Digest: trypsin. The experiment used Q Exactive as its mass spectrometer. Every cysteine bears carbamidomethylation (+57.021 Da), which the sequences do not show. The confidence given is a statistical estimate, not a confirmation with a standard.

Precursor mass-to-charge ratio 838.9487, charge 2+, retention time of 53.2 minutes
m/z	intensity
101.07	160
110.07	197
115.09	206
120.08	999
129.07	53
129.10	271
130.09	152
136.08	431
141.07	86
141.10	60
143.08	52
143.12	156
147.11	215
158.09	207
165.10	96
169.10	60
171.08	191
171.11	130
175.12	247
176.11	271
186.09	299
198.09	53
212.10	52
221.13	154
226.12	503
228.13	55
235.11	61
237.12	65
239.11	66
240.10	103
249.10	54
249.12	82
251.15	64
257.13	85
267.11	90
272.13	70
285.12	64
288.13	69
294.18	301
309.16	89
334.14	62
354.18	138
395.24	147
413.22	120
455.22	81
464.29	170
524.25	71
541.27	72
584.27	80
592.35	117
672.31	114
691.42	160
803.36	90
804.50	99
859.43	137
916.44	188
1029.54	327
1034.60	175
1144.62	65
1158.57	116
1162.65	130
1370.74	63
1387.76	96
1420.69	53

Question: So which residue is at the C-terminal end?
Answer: K (lysine).

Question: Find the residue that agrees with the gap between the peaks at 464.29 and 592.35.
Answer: Gap 128.06: glutamine (Q), residue mass 128.06.

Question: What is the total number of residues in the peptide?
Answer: The peptide has 15 residues.

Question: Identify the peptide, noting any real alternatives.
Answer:
  TSTPQQTEIVQGIFK | 99%

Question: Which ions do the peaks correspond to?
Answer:
101.07	Imm-Q
120.08	Imm-F
129.10	y1-H2O+
130.09	y1-NH3+
147.11	y1+
171.08	b2-H2O+
272.13	b3-H2O+
294.18	y2+
354.18	PQQ internal
464.29	y4+
584.27	PQQTE internal
592.35	y5+
691.42	y6+
804.50	y7+
1034.60	y9+
1144.62	y10-H2O+
1162.65	y10+
1370.74	y12-NH3+
1387.76	y12+

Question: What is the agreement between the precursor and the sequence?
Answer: The theoretical value, m/z 838.9463, yields a relative error of +2.8 ppm.

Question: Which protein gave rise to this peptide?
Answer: Methionine--tRNA ligase (metG, A0AA87NRE7, Treponema medium), residues 94 to 108.